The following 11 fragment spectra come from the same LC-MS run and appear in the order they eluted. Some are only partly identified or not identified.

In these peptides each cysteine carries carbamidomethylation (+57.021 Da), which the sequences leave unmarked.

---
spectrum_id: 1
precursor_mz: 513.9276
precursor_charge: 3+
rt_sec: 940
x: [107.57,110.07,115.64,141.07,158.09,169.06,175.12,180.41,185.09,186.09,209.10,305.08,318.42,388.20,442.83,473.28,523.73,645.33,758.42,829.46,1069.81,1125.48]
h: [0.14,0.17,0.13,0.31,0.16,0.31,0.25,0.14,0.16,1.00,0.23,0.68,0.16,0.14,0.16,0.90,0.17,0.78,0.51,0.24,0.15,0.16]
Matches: unidentified
Observed mass: 1538.761 Da

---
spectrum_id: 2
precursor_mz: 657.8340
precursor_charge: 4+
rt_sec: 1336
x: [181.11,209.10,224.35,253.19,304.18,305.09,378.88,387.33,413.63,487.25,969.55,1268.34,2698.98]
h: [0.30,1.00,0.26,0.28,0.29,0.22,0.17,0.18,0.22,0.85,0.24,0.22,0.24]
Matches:
- HALSPPTQHAADFTANPTGVKPNEK | uncertain, 60%
- other | uncertain, 40%
Observed mass: 2627.307 Da
Peaks accounted for: a2 181.11, b2 209.10, b3-H2O 304.18, y4 487.25, y9 969.55

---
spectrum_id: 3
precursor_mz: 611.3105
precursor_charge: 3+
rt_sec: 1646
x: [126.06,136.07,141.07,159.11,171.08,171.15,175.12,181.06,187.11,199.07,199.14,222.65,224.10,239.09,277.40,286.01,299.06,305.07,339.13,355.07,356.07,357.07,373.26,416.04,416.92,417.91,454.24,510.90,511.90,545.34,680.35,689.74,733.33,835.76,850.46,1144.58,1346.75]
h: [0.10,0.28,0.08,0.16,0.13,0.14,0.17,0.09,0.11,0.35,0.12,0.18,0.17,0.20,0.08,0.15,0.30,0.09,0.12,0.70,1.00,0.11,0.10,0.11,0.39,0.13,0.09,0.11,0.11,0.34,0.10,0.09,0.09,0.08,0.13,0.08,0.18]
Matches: no reliable match
Observed mass: 1830.910 Da

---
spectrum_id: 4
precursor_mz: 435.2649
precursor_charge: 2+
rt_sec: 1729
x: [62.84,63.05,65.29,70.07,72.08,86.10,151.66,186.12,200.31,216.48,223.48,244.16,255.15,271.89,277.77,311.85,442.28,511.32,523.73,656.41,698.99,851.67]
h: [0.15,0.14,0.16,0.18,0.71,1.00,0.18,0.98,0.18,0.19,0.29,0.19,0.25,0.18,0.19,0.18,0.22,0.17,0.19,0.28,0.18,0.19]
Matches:
- NVTLGIPR | uncertain, 55%
- other | uncertain, 45%
Observed mass: 868.515 Da
Peaks accounted for: imm P 70.07, imm V 72.08, imm L/I 86.10, a2 186.12, y2-NH3 255.15, y4 442.28, y6 656.41

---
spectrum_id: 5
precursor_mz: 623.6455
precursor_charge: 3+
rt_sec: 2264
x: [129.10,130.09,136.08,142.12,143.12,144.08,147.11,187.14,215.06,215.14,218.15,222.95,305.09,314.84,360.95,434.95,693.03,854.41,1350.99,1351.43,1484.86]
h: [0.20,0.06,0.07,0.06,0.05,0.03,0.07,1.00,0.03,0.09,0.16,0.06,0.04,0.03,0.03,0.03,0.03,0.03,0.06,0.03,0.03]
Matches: no confident match
Observed mass: 1867.915 Da

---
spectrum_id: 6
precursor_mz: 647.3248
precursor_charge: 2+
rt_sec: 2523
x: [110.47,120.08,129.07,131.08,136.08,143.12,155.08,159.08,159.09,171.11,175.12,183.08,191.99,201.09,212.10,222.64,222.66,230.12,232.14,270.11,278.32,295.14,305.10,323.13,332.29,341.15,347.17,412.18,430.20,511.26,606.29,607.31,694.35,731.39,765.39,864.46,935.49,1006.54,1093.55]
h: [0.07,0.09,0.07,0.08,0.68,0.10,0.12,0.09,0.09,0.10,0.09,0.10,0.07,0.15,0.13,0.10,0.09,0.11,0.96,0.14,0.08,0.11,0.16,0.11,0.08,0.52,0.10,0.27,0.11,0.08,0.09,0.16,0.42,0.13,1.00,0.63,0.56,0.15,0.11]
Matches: no confident match
Observed mass: 1292.635 Da

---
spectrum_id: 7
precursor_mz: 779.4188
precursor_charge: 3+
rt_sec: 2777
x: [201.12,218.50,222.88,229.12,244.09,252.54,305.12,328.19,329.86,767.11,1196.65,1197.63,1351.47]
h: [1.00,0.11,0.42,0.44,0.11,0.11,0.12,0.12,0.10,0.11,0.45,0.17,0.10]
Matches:
- DLVDQAPTATKPNDPIVAETLK | uncertain, 60%
- other | uncertain, 40%
Observed mass: 2335.235 Da
Peaks accounted for: a2 201.12, b2 229.12, internal DQ 244.09, b3 328.19, y11 1196.65

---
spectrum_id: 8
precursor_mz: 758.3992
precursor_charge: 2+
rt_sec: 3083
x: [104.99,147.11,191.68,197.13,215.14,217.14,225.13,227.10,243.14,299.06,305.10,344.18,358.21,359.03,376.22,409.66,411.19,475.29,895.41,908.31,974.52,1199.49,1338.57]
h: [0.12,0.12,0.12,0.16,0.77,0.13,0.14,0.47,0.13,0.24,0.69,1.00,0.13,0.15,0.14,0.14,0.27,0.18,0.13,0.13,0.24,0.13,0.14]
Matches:
- ELADLEEQLVQTK | probable, 90%
Error: +0.7 ppm | Share of listed intensity explained: 36% | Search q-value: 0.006 | Protein match: GTPase-activating protein GYP5 (SMACR_06265, A0A8S8ZK03) | Taxon: Sordaria macrospora | Observed mass: 1514.784 Da | Order taken from the database: E1-L2, A3-L5, E6-L9, Q11-T12
Peaks accounted for: y1 147.11, a2 215.14, b2-H2O 225.13, b2 243.14, y3-H2O 358.21, y3 376.22, b4-H2O 411.19, y4 475.29, y8 974.52

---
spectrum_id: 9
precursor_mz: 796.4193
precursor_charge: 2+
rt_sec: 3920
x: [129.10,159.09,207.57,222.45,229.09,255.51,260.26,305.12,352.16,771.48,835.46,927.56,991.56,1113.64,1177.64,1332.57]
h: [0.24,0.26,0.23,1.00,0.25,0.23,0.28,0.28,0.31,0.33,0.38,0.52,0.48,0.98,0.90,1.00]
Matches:
- GGGGSVWGVVLSM(ox)TIR | probable, 90%
Error: +3.3 ppm | Share of listed intensity explained: 53% | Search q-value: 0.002 | Protein match: FAD-binding PCMH-type domain-containing protein (SMACR_07193, A0A8S8ZNW0) | Taxon: Sordaria macrospora | Observed mass: 1590.824 Da | Order taken from the database: S5-V6, G8-V9, V10-R16
Peaks accounted for: imm W 159.09, b4 229.09, y7-CH4SO 771.48, y7 835.46, y9-CH4SO 927.56, y9 991.56, y10-CH4SO 1113.64, y10 1177.64

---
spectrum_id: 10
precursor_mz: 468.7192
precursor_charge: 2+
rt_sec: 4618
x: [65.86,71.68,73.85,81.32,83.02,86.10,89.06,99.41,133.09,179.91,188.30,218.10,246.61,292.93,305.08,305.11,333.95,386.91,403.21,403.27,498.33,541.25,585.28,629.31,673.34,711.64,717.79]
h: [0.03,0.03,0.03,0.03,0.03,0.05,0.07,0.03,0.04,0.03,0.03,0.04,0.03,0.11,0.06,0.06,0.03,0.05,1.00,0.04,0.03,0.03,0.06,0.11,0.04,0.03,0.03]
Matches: no reliable match
Observed mass: 935.424 Da

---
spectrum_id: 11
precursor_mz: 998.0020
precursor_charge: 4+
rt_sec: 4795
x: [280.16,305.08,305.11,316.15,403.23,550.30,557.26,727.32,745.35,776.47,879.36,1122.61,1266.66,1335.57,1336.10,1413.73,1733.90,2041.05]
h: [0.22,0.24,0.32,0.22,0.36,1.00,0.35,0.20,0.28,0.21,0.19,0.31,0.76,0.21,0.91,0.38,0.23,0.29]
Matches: none found
Observed mass: 3987.979 Da

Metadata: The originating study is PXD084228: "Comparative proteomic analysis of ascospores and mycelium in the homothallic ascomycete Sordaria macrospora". This sample is of Sordaria macrospora origin. The sample: genotype: wild type; medium: SWG medium. Digestion of the proteins employed trypsin. Tandem mass spectra were obtained on Q Exactive HF by means of HCD fragmentation.